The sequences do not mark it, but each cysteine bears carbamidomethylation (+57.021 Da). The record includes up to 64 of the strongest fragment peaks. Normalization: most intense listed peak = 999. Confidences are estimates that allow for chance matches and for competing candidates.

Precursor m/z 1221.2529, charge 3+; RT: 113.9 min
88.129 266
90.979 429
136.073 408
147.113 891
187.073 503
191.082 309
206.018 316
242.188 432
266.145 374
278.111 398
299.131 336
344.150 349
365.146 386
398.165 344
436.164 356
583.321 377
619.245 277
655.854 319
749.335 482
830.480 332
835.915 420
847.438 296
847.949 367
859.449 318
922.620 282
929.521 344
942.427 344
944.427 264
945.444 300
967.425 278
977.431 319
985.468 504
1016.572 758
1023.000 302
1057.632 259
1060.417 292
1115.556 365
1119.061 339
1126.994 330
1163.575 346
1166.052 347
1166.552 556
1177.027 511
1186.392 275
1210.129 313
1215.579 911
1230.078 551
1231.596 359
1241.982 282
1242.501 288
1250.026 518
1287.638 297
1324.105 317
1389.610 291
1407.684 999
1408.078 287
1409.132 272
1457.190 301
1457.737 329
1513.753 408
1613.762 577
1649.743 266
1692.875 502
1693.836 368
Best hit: YNSAAELVNQIQTEGQNSPADVFFSVNAGSLGALK + a sodium ion in place of a proton (+21.982 Da) (site open)
Posterior probability: 0.40
Precursor neutral mass: 3660.737 Da
Annotated peaks:
mz,ion
136.073,immonium Y
147.113,y1
278.111,b2
299.131,int. NSP
365.146,b3
619.245,b6-NH3
655.854,y13^2
749.335,b7
830.480,y9
929.521,y10
944.427,b9-H2O
945.444,b9-NH3
1016.572,y11
1115.556,y22^2
1166.052,y23^2
1166.552,y23^2+i
1215.579,prec-NH3^3
1230.078,y24^2
1407.684,y27^2
1457.190,y28^2
1513.753,y29^2
1613.762,y31^2
1692.875,y17

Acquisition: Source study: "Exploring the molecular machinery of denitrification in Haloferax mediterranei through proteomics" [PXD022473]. Taxonomy: Haloferax mediterranei ATCC 33500. Sample details: strain: R-4 (ATCC 33500); material: membrane fraction (detergent micelles); genotype: wild type; treatment: anaerobic with 50 mM nitrate (denitrifying); time: 6 days anaerobic incubation; medium: 20% salt water with 0.5% yeast extract; extract: Triton X-100 solubilised membrane proteins; method: reversed-phase peptide LC, positive ESI QTOF, Auto MS/MS. Enzyme used for proteolysis: trypsin. Fragmentation was carried out by CID.